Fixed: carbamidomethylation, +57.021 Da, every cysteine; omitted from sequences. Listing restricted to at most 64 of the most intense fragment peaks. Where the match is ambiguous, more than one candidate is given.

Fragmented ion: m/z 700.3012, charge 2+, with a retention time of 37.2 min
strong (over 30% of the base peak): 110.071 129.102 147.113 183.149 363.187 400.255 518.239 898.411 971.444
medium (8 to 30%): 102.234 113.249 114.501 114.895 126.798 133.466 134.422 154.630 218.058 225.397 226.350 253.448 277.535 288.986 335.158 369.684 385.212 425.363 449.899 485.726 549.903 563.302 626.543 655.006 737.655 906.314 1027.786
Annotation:
mz,ion
147.113,y1+
363.187,y3+
563.302,y5+
898.411,y8+
518.239,y9++
218.058,b2+
129.102,y1-H2O+
906.314,b8-H2O+
110.071,immonium H
First choice: CGFHGYDSISEK
Match confidence: 99%
Lower-ranked matches: none in contention
Modifications: only the fixed ones
Formula: C60H86N16O21S
Backbone bonds with an ion: 6 of 11
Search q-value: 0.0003
From protein: Ketohexokinase (KHK, A0A671UQB6)

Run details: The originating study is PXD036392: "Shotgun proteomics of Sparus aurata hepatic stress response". Sample organism: Sparus aurata. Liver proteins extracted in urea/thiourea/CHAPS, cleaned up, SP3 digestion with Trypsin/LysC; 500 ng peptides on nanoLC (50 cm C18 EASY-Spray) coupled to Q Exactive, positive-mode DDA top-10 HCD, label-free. Protease: trypsin. Instrument: Q Exactive.